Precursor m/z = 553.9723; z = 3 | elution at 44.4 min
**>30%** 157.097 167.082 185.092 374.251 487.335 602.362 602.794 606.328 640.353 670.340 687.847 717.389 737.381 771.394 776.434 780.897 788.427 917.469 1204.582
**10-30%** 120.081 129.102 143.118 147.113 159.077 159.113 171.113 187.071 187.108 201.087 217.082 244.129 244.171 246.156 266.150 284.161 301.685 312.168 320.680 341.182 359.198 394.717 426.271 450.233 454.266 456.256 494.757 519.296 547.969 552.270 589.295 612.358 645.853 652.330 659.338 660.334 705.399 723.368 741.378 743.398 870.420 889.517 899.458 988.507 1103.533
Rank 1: GRLGANAMLAVSMAVAK [99%]
Molecular formula: C70H126N22O20S2
Monoisotopic mass: 1658.8960 Da
Matched intensity: 19%
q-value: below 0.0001
Protein's organism: Cupriavidus necator
Order not shown by the fragments: G1-A7, M13-A14, V15-A16
Fragment annotation: 129.102 = y1-H2O | 147.113 = y1 | 159.113 = y3++ | 312.168 = b7-NH3++ | 320.680 = b7++ | 519.296 = y5 | 547.969 = precursor-H2O+++ | 606.328 = y6 | 612.358 = a7 | 640.353 = b7 | 705.399 = y7 | 743.398 = a8 | 771.394 = b8 | 776.434 = y8 | 889.517 = y9

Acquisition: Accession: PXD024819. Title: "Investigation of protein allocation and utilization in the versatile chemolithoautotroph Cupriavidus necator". The sample under study is from Cupriavidus necator H16. Experimental condition: strain: H16 (DSM 428); genome: GCA_000009285.2; material: whole cells; setting: chemostat steady state; medium: minimal medium, ammonium limitation (fructose carbon source); dilution rate: 0.20 per hour. Enzymatic digestion was performed using trypsin. Spectra from Q Exactive HF, fragmentation method HCD.